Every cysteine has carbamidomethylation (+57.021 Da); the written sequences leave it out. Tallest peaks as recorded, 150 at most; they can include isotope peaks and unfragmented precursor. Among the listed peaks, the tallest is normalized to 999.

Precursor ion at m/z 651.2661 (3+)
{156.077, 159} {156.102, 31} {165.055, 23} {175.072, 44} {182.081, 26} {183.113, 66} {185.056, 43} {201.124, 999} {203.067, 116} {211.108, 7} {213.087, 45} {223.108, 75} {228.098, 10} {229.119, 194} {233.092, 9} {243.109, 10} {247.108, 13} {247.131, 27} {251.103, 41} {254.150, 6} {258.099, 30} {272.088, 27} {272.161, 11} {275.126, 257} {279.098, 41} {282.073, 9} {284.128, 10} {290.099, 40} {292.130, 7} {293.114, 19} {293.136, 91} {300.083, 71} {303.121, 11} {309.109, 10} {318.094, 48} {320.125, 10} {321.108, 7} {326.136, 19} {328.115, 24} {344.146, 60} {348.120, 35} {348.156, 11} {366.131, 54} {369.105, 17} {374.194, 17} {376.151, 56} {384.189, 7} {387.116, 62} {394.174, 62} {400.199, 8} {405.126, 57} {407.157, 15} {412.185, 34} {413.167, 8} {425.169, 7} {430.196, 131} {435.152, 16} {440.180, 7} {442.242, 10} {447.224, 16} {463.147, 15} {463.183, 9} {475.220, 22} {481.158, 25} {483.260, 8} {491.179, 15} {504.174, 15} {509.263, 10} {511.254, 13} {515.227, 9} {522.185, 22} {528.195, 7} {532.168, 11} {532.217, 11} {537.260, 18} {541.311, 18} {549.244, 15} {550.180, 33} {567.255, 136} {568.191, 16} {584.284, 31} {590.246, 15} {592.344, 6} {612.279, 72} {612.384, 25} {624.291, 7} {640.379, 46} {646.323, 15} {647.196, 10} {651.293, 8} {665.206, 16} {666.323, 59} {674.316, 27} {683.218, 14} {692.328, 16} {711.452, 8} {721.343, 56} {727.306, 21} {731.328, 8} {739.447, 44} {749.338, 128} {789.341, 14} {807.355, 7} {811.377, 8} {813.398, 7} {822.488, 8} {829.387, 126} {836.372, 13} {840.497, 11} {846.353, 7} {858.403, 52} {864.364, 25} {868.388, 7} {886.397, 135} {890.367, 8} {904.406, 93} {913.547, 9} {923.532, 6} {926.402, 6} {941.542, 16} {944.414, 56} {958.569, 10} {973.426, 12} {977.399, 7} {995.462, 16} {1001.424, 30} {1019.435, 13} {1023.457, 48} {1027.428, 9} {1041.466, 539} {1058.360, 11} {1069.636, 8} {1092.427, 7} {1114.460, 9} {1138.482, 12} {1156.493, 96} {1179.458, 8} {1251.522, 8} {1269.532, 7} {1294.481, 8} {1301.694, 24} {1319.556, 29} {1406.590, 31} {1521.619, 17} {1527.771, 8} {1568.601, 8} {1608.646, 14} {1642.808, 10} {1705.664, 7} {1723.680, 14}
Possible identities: {"DLDSDSYDPDYVHHHH": "high"}
PTMs: none
Theoretical neutral mass: 1950.7769 Da
Precursor error: -0.2 ppm
Intensity explained: 72%
Observed mass: 1950.776 Da
Fragment matches: 156.08 (y1), 293.14 (y2), 430.20 (y3), 567.26 (y4), 284.13 (y4++), 666.32 (y5), 829.39 (y6), 944.41 (y7), 1041.47 (y8), 1156.49 (y9), 1319.56 (y10), 1406.59 (y11), 1521.62 (y12), 1608.65 (y13), 1723.68 (y14), 229.12 (b2), 344.15 (b3), 275.13 (y2-H2O), 412.19 (y3-H2O), 549.24 (y4-H2O), 926.40 (y7-H2O), 1023.46 (y8-H2O), 1138.48 (y9-H2O), 1705.66 (y14-H2O), 211.11 (b2-H2O), 326.14 (b3-H2O), 413.17 (b4-H2O), 528.20 (b5-H2O), 201.12 (a2), 175.07 (int(DS-CO)), 185.06 (int(DS-H2O)), 203.07 (int(DS)), 213.09 (int(DP)), 223.11 (int(SY-CO)), 233.09 (int(SY-H2O)), 251.10 (int(SY)), 272.09 (int(SDS-H2O)), 279.10 (int(YD)), 290.10 (int(SDS)), 300.08 (int(DSD-H2O)), 318.09 (int(DSD)), 328.12 (int(DPD)), 348.12 (int(DSY-H2O)), 366.13 (int(DSY)), 374.19 (int(VHH)), 376.15 (int(YDP)), 400.20 (int(YVH)), 405.13 (int(DSDS)), 463.18 (int(SYDP)), 475.22 (int(PDYV)), 481.16 (int(DSYD)), 491.18 (int(YDPD)), 511.25 (int(VHHH)), 515.23 (int(DYVH)), 537.26 (int(YVHH)), 612.28 (int(PDYVH)), 749.34 (int(PDYVHH))

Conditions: The sample originates from Caenorhabditis elegans. Sample conditions: strain: syp-4::ha(ie29); gfp::cosa-1(meIs8); genotype: HA-tagged SYP-4, GFP-tagged COSA-1; material: meiotic nuclei from germline; time: young adult (48 hours after L1); medium: peptone-enriched nematode growth medium with E. coli OP50; treatment: bait: anti-HA antibody (SYP-4::HA); extract: anti-HA immunoprecipitation, in-gel digestion. Cleavage enzyme: chymotrypsin.